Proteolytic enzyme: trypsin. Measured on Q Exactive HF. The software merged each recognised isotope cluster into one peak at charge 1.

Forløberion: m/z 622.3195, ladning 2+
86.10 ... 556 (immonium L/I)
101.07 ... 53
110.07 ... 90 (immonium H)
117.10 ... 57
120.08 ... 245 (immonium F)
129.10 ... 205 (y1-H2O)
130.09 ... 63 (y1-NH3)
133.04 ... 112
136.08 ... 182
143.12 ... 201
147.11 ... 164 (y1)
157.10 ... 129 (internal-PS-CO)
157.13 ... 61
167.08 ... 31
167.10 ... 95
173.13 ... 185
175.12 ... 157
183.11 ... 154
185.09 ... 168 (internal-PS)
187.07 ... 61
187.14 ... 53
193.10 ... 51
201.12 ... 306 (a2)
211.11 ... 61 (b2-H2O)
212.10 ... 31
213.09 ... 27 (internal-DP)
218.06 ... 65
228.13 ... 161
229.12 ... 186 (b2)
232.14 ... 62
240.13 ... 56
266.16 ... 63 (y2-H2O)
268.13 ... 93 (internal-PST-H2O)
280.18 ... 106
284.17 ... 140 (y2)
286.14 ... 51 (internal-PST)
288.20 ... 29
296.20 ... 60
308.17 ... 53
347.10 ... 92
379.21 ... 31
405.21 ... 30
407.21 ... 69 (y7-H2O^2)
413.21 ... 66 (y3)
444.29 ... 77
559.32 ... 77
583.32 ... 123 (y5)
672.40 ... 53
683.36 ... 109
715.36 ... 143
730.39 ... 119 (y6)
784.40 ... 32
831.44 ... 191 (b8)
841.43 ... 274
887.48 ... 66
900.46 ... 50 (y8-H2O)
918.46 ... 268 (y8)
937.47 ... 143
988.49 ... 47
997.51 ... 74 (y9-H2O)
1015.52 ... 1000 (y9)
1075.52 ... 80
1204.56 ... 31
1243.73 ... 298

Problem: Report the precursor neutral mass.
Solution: M = (m/z − 1.00728) × 2 = 1242.624 Da.

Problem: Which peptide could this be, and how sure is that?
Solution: LDPSTFGIEHK (99%)

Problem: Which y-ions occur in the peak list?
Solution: y1, y2, y3, y5, y6, y8 and y9.

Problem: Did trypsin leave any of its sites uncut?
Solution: No, none.